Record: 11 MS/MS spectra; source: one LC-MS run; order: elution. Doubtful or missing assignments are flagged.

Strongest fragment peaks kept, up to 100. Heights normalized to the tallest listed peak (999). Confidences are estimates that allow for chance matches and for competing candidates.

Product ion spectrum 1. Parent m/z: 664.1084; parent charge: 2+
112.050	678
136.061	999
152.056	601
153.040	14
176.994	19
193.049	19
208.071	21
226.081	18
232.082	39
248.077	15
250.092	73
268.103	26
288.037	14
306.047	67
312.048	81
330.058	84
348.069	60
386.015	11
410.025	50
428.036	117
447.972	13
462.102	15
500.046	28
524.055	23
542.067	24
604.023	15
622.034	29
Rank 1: unidentified
Measured neutral mass: 1326.202 Da

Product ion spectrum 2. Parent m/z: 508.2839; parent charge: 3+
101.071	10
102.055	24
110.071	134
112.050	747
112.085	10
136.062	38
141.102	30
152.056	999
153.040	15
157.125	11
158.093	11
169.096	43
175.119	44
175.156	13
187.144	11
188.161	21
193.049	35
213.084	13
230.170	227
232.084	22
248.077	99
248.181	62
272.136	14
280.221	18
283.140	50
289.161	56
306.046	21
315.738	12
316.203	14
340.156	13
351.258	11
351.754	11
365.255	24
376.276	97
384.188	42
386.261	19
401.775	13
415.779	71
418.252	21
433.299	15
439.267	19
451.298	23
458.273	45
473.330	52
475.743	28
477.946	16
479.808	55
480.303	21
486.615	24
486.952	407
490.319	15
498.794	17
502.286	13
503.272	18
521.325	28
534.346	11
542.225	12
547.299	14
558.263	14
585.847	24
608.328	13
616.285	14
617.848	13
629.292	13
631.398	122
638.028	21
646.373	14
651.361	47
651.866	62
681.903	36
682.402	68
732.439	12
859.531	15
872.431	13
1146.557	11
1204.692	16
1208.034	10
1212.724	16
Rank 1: [+229.1629]-K[+229.1629]AATAGM[+15.9949]ENR (0.55) / other (0.45)
Measured neutral mass: 1521.830 Da
Marked peaks:
mz,ion
175.119,y1
289.161,y2
365.255,b3²⁺
415.779,b4²⁺
451.298,b5²⁺
479.808,b6²⁺
617.848,b8²⁺
158.093,y1-NH3
272.136,y2-NH3
558.263,y5-CH4SO
486.952,parent-CH4SO³⁺
502.286,parent-H2O³⁺
102.055,immonium E
112.085,immonium R-NH3
230.170,cleaved tag

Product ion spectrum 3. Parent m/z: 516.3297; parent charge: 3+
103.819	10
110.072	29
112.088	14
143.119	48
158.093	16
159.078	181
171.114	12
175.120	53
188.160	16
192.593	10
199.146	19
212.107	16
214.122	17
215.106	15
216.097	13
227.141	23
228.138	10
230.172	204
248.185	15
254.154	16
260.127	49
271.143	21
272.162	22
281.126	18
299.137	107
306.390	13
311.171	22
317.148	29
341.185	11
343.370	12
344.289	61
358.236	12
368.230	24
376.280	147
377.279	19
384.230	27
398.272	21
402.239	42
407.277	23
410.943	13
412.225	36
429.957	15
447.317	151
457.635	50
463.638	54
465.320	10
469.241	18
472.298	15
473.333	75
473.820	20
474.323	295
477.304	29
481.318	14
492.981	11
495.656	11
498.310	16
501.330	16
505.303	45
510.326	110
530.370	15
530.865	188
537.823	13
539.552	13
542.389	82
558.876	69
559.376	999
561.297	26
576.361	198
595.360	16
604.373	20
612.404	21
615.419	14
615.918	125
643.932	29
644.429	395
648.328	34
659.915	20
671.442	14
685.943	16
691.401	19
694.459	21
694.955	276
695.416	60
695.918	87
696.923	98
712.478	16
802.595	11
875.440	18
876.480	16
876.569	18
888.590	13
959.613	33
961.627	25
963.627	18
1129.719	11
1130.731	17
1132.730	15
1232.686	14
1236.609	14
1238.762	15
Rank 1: [+229.1629]-GAFVSQVRPK[+229.1629] (0.65) / other (0.35)
Measured neutral mass: 1545.967 Da
Marked peaks:
mz,ion
376.280,y1
473.333,y2
358.236,b2
505.303,b3
604.373,b4
691.401,b5
537.823,b8²⁺
612.404,y3-NH3
477.304,a3
510.326,parent-H2O³⁺
112.088,immonium R-NH3
230.172,cleaved tag

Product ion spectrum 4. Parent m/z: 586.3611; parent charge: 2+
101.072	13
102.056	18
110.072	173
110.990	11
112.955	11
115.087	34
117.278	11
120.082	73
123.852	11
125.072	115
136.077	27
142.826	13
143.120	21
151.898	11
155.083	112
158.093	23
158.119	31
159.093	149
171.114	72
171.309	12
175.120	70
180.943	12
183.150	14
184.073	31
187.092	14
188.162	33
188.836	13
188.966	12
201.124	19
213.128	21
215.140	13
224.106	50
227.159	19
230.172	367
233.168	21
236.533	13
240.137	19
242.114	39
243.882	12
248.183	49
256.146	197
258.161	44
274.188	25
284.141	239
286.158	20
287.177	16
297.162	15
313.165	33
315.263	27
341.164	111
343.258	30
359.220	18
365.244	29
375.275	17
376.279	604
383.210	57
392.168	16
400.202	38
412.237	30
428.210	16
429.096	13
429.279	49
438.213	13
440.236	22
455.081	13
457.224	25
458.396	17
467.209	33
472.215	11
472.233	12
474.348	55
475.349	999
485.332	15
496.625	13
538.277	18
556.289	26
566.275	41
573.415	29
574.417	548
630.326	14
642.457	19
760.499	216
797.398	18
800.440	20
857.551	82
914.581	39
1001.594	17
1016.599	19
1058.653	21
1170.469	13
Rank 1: no confident match
Measured neutral mass: 1170.708 Da

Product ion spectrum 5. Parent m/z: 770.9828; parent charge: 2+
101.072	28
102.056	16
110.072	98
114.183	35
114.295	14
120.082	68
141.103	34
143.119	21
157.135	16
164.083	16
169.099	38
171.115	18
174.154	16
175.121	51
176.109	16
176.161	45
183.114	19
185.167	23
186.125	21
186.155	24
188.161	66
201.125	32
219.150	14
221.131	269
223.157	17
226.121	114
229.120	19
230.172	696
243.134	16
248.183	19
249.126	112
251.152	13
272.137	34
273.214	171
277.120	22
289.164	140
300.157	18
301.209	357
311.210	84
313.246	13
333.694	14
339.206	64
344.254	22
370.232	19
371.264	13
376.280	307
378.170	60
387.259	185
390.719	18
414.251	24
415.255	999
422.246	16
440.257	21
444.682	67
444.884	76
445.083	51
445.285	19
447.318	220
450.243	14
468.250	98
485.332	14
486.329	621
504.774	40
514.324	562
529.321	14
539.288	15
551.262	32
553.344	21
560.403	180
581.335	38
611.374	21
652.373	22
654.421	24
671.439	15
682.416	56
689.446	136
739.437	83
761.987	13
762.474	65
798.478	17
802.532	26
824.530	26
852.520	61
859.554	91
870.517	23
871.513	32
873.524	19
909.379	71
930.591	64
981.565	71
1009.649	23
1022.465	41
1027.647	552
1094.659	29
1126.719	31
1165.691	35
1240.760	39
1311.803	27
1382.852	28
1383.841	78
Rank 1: none found
Measured neutral mass: 1539.951 Da

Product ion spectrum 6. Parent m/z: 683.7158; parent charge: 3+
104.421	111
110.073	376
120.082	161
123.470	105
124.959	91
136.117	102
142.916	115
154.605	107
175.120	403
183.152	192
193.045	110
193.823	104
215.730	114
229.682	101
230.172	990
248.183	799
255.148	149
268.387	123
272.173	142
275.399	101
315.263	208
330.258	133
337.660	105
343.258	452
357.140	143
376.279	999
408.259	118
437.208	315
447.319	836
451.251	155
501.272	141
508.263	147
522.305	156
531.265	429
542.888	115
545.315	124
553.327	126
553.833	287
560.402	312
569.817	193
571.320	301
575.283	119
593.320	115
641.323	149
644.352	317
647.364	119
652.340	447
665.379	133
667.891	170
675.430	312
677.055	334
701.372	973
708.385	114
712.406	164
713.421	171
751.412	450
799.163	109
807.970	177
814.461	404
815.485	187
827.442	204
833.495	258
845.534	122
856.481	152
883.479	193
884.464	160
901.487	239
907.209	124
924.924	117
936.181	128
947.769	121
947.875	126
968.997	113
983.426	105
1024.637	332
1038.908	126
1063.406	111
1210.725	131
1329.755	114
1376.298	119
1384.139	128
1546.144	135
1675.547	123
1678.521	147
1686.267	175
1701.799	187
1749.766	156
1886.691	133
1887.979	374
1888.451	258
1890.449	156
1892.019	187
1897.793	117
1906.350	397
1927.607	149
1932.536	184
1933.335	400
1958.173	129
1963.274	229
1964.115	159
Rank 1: [+229.1629]-DADIGISVDTGTDIAK[+229.1629] (0.99)
Modifications: a TMT 6/10/11-plex tag on the N-terminus and a TMT 6/10/11-plex tag on K16 | Theoretical neutral mass: 2048.1043 Da | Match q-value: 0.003 | Measured neutral mass: 2048.126 Da | Residues whose order the peaks leave open: D1-D3, V8-T10, G11-T12
Marked peaks:
mz,ion
376.279,y1
447.319,y2
560.402,y3
675.430,y4
833.495,y6
531.265,b3
644.352,b4
701.372,b5
814.461,b6
901.487,b7
815.485,y6-H2O
883.479,b7-H2O
230.172,cleaved tag

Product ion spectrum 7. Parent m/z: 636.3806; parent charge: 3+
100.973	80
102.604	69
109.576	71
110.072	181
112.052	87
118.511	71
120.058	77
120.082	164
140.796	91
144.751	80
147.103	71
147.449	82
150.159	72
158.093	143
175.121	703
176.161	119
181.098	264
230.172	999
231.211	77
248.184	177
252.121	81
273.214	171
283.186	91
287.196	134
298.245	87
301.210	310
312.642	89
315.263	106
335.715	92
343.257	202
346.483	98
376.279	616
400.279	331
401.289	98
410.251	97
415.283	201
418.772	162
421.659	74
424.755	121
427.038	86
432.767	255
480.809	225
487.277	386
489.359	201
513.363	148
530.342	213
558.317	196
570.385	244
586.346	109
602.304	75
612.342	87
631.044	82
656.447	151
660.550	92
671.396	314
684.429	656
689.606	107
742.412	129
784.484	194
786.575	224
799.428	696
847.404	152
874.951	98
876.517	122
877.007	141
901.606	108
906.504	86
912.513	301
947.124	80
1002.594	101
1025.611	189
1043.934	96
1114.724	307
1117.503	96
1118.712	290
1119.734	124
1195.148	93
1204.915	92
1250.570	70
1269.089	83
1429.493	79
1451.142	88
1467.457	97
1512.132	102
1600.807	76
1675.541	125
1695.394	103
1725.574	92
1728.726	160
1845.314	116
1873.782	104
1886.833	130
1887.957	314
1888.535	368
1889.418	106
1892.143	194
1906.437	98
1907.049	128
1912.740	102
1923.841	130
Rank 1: [+229.1629]-AVIGNPTLIGSIMVHR (0.99)
Modifications: a TMT 6/10/11-plex tag on the N-terminus | Theoretical neutral mass: 1906.1025 Da | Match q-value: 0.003 | Measured neutral mass: 1906.120 Da | Residues whose order the peaks leave open: P6-L8, S11-H15
Marked peaks:
mz,ion
175.121,y1
742.412,y6
799.428,y7
912.513,y8
301.210,b1
400.279,b2
513.363,b3
570.385,b4
684.429,b5
158.093,y1-NH3
273.214,a1
110.072,immonium H
230.172,cleaved tag

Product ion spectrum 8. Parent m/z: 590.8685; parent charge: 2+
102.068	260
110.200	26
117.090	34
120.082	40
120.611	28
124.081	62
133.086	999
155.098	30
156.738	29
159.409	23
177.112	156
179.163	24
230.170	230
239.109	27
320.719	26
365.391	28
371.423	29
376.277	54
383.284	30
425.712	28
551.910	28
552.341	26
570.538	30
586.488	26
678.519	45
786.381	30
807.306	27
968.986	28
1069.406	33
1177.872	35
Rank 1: not identified
Measured neutral mass: 1179.722 Da

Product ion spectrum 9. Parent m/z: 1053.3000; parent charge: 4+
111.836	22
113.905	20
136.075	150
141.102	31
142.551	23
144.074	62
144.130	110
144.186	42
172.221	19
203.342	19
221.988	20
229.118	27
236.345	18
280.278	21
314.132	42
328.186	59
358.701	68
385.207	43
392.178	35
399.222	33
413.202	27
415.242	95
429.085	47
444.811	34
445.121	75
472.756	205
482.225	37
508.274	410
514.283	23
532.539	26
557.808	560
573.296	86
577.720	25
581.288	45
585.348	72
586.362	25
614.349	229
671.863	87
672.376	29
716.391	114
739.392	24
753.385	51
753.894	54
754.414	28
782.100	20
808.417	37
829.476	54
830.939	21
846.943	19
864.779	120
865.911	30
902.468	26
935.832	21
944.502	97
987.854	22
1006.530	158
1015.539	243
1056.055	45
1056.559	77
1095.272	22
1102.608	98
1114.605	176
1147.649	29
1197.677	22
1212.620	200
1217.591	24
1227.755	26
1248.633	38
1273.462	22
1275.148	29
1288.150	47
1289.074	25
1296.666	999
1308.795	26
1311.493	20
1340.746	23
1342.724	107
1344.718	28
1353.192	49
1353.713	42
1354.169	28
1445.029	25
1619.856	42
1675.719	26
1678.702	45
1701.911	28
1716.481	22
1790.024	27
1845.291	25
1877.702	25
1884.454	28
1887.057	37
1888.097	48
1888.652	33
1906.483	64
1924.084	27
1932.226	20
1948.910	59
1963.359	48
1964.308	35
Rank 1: no peptide assigned
Measured neutral mass: 4209.171 Da
Several fragments fit a peptide of similar m/z: [+229.1629]-GVQAMLDAVIDYLPAPTDVPAINGLLDDGK[+229.1629]DTPAER (4+), giving y5 573.296, b5 716.391, b6 829.476, b7 944.502, b8 1015.539, y8 1102.608, b11 1342.724

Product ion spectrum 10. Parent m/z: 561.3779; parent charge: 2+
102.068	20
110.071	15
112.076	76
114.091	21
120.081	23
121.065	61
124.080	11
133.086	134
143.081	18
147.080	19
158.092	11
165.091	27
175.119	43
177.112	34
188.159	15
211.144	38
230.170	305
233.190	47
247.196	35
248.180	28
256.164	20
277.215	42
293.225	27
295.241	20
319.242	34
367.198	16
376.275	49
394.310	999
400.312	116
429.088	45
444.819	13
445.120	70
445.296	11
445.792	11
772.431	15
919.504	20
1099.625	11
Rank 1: no reliable match
Measured neutral mass: 1120.741 Da

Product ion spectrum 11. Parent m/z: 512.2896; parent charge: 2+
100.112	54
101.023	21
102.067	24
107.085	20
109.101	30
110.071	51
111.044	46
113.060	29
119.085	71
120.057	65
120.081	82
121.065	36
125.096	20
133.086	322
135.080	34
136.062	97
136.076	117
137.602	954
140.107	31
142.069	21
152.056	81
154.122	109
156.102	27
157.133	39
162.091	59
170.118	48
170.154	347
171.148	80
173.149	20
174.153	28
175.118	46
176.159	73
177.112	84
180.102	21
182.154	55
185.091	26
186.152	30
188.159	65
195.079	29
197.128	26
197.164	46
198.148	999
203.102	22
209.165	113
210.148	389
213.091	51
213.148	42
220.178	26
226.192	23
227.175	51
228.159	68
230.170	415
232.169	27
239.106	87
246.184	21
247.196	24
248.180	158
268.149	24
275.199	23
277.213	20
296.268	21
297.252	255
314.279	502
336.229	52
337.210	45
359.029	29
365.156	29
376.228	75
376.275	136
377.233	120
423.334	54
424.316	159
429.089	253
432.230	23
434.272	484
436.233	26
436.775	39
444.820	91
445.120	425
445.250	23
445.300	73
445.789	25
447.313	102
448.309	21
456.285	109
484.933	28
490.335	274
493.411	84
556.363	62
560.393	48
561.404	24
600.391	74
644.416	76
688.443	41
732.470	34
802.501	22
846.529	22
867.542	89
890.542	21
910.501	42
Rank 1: unknown
Measured neutral mass: 1022.565 Da

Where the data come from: Proteins were proteolysed with trypsin. Ion dissociation was performed by HCD.